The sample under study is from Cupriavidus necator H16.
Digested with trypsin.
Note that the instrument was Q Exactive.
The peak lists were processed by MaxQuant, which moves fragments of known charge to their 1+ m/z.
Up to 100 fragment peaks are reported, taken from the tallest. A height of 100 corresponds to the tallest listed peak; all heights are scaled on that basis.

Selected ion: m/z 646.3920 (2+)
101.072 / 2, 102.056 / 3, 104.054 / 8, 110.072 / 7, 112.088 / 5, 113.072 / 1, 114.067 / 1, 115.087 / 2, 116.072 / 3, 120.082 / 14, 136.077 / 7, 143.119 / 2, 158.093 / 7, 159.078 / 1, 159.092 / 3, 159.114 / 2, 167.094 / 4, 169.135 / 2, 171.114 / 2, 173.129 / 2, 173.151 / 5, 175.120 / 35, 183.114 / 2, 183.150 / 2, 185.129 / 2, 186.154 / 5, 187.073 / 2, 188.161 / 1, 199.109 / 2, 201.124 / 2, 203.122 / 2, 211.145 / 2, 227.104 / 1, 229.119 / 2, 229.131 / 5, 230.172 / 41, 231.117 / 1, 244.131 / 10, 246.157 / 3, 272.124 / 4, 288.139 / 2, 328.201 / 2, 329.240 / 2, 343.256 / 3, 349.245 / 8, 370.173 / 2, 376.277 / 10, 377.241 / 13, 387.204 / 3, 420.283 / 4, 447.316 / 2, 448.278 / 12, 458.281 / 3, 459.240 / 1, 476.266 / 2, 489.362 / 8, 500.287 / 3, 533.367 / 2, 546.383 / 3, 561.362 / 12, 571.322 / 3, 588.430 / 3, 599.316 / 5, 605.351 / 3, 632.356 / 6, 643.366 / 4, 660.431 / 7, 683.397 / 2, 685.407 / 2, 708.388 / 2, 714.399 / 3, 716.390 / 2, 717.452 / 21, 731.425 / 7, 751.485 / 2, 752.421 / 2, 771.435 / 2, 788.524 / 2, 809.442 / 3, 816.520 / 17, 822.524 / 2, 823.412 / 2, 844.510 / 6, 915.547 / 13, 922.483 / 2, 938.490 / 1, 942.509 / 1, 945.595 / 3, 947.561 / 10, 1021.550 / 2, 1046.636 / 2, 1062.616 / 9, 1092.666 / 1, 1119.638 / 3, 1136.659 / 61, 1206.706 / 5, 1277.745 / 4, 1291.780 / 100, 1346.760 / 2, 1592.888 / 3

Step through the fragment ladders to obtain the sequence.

Since the precursor at m/z 646.3920 has charge 2+, its neutral mass is 1290.769 Da.

y series, C-terminal residue first, counted from water plus a proton (19.018):
y1 175.120: +156.102 = R
y2 246.157: +71.037 = A
y4 476.266: +230.109 = maybe E + T, or M + V; order not shown
y 632.356: +156.090 = maybe R, or G + V; order not shown
y 731.425: +99.069 = V
y 844.510: +113.085 = L/I
y 915.547: +71.037 = A
MH+ minus the last y ion: 376.23 = F with the terminal +229.16

b series read N-terminus first; origin at a proton (1.007):
b1 377.241: +376.234 = F with the terminal +229.16
b2 448.278: +71.037 = A
b3 561.362: +113.084 = L/I
b4 660.431: +99.069 = V
b5 717.452: +57.021 = G
b6 816.520: +99.068 = V
b7 947.561: +131.041 = M
b8 1046.636: +99.075 = V
The gap from the last b ion to the whole peptide (MH+, less water) is 227.13, which corresponds to maybe A + R, or L/I + N, or Q + V; order not shown

Peptide match (tmt)-FALVGVMVAR; calc. mass 1290.769 Da. Note that the steps do not separate L from I.

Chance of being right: 99%
Fragment assignments: 104.054 is immonium M, 112.088 is immonium R-NH3, 120.082 is immonium F, 158.093 is y1-NH3, 175.120 is y1, 229.131 is y2-NH3, 230.172 is cleaved tag, 246.157 is y2, 288.139 is internal GVM, 328.201 is y3-NH3, 349.245 is a1, 377.241 is b1, 420.283 is a2, 448.278 is b2, 458.281 is y9 2+, 459.240 is y4-NH3, 476.266 is y4, 533.367 is a3, 561.362 is b3, 632.356 is y6, 660.431 is b4, 714.399 is y7-NH3, 717.452 is b5, 731.425 is y7, 788.524 is a6, 816.520 is b6, 844.510 is y8, 915.547 is y9, 947.561 is b7, 1046.636 is b8, 1291.780 is p